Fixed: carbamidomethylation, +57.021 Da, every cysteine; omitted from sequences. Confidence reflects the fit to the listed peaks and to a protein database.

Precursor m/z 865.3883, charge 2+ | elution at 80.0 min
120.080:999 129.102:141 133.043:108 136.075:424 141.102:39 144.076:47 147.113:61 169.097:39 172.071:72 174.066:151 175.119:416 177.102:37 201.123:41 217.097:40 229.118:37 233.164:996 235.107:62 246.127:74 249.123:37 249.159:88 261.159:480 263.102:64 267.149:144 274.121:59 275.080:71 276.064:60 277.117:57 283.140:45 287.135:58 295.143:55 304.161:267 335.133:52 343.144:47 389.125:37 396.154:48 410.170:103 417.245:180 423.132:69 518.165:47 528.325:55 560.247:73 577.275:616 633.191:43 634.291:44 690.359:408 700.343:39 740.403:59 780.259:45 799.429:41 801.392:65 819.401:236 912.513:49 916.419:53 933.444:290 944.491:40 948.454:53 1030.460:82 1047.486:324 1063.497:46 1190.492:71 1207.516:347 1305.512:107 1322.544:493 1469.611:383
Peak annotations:
ion	m/z
imm(F)	120.080
imm(C(cam))	133.043
y1	175.119
a2	233.164
int(FD-CO)	235.107
int(IC-CO)	246.127
b2	261.159
int(FD)	263.102
int(FF-CO)	267.149
int(IC)	274.121
int(CN)	275.080
int(DC)	276.064
y2-NH3	287.135
int(FF)	295.143
y2	304.161
int(CNN)	389.125
int(FFD)	410.170
y3	417.245
int(FDC)	423.132
int(CNNE)	518.165
y4-NH3	560.247
y4	577.275
y5	690.359
y6-H2O	801.392
y6	819.401
y7-NH3	916.419
y7	933.444
y8-NH3	1030.460
y8	1047.486
y9-NH3	1190.492
y9	1207.516
y10-NH3	1305.512
y10	1322.544
y11	1469.611
Putative peptide: LFFDCNNEICIER
Match confidence: very high
Mods: only the fixed ones; Elemental formula: C74H112N20O24S2; Share of listed intensity explained: 80%; Protein: UMP-CMP kinase (CMPK1, P30085); Species: Homo sapiens; Measured neutral mass: 1728.762 Da; Order not fixed by the main ion series: L1-F2

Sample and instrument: Sample origin: Homo sapiens. Recorded for this sample: clinical group: histologically normal; time: fetal; material: liver; extract: basic reversed-phase peptide fractionation; method: basic reversed-phase fractionation, LTQ Orbitrap Elite; fraction: 27. Fragmentation was carried out by HCD.